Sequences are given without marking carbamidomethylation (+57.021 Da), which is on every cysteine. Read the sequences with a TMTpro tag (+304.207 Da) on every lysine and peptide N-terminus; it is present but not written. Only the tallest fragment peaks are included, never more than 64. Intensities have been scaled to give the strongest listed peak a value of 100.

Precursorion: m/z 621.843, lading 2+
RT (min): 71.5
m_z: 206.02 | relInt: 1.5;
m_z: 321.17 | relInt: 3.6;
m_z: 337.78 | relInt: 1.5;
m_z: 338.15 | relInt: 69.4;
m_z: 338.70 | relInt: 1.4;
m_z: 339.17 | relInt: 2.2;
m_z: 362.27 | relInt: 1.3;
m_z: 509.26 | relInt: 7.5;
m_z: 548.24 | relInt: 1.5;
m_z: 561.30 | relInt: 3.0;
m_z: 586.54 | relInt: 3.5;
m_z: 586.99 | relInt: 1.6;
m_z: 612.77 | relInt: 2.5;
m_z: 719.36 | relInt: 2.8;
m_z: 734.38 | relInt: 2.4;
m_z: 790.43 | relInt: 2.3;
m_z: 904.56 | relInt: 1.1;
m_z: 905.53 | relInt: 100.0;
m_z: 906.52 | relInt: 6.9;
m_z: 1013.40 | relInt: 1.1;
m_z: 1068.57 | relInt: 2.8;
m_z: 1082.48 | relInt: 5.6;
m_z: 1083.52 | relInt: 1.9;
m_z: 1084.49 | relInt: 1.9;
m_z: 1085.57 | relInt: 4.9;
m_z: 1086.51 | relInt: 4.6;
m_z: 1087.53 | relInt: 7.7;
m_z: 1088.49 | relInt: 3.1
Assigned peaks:
338.15	y(2) +YR
734.38	y(6)
362.27	b(1) +G
509.26	b(2) +F
719.36	b(4) +PL
790.43	b(5) +A
905.53	b(6) +D
1068.57	b(7) +Y
321.17	y(2)-NH3
612.77	parent-H2O^2
906.52	b(6) M+1
Shortlist:
* GFPLADYR (99%)
PTMs: only the fixed ones | Chemical formula: C52[13C]7H88N12[15N]2O15 | Protein's organism: Streptomyces formicae | Precursor neutral mass: 1241.671 Da

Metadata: The material is from Streptomyces formicae. Experimental condition: material: whole-cell biomass; medium: SFM agar; time: 5 days growth. Digestion: trypsin. Precursors were fragmented using CID; instrument: Orbitrap Eclipse. Fragment masses are of low resolution, good to about 0.5 m/z.